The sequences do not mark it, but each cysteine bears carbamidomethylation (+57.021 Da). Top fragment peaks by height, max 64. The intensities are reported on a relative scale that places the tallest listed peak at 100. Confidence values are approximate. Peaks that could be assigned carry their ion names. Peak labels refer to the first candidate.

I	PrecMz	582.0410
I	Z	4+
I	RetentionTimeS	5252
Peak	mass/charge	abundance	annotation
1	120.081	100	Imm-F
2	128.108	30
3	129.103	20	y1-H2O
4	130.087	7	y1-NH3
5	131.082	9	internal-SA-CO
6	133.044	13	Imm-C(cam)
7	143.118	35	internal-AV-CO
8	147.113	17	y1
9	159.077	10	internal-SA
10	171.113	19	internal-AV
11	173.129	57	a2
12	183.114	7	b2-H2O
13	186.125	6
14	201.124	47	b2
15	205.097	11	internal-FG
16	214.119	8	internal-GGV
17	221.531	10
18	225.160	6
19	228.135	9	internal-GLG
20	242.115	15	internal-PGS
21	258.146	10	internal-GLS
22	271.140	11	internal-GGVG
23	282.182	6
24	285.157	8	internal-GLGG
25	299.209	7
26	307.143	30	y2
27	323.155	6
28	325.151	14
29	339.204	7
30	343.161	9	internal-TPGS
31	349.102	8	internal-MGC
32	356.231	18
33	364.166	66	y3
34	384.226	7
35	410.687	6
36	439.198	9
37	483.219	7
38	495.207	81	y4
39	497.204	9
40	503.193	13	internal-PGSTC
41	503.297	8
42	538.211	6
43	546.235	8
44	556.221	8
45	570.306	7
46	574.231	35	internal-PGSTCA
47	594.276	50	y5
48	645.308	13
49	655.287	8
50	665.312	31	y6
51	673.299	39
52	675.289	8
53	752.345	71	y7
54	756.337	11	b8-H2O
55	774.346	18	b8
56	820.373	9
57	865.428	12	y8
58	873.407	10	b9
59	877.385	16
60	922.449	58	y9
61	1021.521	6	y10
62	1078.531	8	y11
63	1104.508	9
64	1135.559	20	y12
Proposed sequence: VTPGSTCAVFGLGGVGLSAVMGCK (99%)
Mods: only the fixed ones
Chemical formula: C99H165N27O31S3
Monoisotopic mass: 2324.1327 Da
Precursor error: +0.9 ppm
Explained intensity: 77%
Bonds covered: 15 of 23
Order not shown by the fragments: V1-T2, P3-A8, F10-L12

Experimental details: This one is from Homo sapiens. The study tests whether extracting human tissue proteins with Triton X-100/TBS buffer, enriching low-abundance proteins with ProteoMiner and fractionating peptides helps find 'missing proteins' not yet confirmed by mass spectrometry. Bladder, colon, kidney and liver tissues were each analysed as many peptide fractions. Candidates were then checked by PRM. The enzyme used for digestion was trypsin. Peptide fragmentation: HCD.